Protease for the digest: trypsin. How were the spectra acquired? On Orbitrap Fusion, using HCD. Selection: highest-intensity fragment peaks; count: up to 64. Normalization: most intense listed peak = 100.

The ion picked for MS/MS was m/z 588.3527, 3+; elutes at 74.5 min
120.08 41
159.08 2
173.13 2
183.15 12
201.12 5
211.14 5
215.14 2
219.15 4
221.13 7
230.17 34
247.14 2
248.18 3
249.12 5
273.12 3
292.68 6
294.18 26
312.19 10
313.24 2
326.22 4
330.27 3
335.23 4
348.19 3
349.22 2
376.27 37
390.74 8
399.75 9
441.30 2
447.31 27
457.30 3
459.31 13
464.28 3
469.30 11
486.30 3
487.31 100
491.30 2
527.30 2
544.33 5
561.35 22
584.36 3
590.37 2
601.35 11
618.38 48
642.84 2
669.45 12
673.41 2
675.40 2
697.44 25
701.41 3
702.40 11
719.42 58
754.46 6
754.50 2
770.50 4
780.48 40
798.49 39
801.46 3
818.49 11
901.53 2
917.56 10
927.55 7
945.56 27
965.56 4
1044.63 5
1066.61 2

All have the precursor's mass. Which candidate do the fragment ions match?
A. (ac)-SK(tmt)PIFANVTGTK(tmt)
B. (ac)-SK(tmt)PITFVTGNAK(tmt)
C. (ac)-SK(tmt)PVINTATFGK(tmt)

Candidate B. Counting the matched b and y ions gives 7 for A, 17 for B and 4 for C.

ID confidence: 0.99
Assignments: 376.27 is y1 +K(tmt), 447.31 is y2 +A, 561.35 is y3 +N, 618.38 is y4 +G, 719.42 is y5 +T, 818.49 is y6 +V, 965.56 is y7 +F, 1066.61 is y8 +T, 487.31 is b2 +(ac)-SK(tmt), 584.36 is b3 +P, 292.68 is b3²⁺, 697.44 is b4 +I, 349.22 is b4²⁺, 798.49 is b5 +T, 399.75 is b5²⁺, 945.56 is b6 +F, 1044.63 is b7 +V, 544.33 is y3-NH3, 601.35 is y4-NH3, 701.41 is y5-H2O, 702.40 is y5-NH3, 801.46 is y6-NH3, 469.30 is b2-H2O, 780.48 is b5-H2O, 390.74 is b5-H2O²⁺, 927.55 is b6-H2O, 464.28 is b6-H2O²⁺, 459.31 is a2, 669.45 is a4, 770.50 is a5, 917.56 is a6, 159.08 is int. TG, 173.13 is int. VT-CO, 183.15 is int. PI-CO, 201.12 is int. VT, 211.14 is int. PI, 215.14 is int. IT, 219.15 is int. FV-CO, 221.13 is int. TF-CO, 247.14 is int. FV, 249.12 is int. TF, 273.12 is int. TGN, 294.18 is int. PIT-H2O, 312.19 is int. PIT, 348.19 is int. TFV, 120.08 is imm(F), 230.17 is whole tag